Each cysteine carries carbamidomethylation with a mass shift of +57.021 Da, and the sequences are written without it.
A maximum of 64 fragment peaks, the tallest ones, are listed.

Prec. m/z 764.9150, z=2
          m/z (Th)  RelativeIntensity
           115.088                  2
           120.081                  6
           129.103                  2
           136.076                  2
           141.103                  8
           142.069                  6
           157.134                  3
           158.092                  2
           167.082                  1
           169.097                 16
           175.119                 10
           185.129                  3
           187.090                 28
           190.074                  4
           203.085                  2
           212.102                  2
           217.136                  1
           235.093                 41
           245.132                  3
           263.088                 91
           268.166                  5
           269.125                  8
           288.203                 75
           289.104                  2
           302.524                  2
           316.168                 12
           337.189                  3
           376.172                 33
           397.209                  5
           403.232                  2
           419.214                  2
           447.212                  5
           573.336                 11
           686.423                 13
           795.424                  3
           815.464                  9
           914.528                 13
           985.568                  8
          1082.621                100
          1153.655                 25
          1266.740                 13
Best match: MMIAPAVELGLDLR, probable, 90% / MMIAPAVELGIDIR, outside chance, 5%
Leucine and isoleucine cannot be told apart here.
Intensity explained: 88%
Ion assignments, assuming the first:
internal-AP-CO 141.103
internal-IA-CO 157.134
y1-NH3 158.092
internal-AP 169.097
y1 175.119
internal-IA 185.129
internal-MI-CO 217.136
a2 235.093
internal-MI 245.132
b2 263.088
internal-PAV 268.166
y2 288.203
internal-MIA 316.168
b3 376.172
internal-PAVE 397.209
y3 403.232
a4 419.214
b4 447.212
y5 573.336
y6 686.423
y7 815.464
y8 914.528
y9 985.568
y10 1082.621
y11 1153.655
y12 1266.740

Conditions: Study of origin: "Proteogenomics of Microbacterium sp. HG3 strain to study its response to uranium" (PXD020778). The sample comes from Microbacterium sp. Sample details: strain: HG3. Protease: trypsin. The measurements were made on Q Exactive HF.